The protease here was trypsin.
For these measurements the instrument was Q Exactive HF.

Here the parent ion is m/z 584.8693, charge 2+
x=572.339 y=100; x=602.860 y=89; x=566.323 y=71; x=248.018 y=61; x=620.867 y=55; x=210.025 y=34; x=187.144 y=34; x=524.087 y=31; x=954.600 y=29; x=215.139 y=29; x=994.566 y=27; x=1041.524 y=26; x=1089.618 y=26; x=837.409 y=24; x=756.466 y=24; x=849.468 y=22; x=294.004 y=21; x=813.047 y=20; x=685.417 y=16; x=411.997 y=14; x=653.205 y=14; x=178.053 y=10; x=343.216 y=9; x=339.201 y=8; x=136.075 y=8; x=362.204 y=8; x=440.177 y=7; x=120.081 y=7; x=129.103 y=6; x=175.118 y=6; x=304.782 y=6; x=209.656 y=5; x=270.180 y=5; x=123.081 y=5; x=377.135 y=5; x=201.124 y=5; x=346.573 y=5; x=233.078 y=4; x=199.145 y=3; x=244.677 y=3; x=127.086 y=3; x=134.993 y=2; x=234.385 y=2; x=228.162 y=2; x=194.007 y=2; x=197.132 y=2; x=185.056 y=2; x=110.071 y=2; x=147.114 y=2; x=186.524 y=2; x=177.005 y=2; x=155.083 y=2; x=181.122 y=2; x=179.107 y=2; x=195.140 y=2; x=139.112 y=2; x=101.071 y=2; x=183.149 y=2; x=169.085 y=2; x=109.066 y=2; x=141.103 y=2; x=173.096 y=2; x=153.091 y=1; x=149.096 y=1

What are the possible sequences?
TIVVALPIQSK
Estimated confidence: 0.99

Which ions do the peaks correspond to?
572.339  y5+
187.144  a2+
954.600  y9+
215.139  b2+
756.466  y7+
685.417  y6+
343.216  y6++
339.201  internal PIQ
362.204  y3+
129.103  y1-H2O+
270.180  internal VVA
197.132  b2-H2O+
147.114  y1+
101.071  imm(Q)

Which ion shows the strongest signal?
The peak at m/z 572.339 belongs to y5+, i.e. the last 5 residues (PIQSK), charge 1+.

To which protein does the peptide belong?
Uncharacterized protein (CHLRE_09g392867v5, A0A2K3DCH9), residues 1908 to 1918 (shared; other genes: 1).